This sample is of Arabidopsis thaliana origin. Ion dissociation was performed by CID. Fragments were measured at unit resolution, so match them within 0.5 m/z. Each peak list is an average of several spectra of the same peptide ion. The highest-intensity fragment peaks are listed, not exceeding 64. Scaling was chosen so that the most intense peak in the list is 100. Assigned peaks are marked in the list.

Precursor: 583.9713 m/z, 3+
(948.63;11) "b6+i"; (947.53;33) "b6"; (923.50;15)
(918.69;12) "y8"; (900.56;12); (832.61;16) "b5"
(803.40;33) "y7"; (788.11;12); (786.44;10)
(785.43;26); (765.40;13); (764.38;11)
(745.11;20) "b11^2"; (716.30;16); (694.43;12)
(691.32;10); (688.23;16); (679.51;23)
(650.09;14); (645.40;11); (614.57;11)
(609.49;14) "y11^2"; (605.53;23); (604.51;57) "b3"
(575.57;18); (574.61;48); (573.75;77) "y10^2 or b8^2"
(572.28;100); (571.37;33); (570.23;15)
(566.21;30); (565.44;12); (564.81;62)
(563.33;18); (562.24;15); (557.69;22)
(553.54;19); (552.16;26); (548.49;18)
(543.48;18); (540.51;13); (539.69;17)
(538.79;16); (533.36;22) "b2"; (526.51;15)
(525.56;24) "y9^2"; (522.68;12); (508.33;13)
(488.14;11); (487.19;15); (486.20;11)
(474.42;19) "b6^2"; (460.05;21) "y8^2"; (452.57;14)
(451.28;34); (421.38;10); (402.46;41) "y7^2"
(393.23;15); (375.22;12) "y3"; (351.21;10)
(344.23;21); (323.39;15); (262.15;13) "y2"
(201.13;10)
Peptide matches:
* [+304.2054]-VEAPMDPTTELSR (very high, 99%)
PTMs: an iTRAQ 8-plex tag on the N-terminus; Chemical formula: C67[13C]7H124N19[15N]O26S; Calculated mass: 1748.8922 Da; Order not shown by the fragments: V1-E2, P7-E10, S12-R13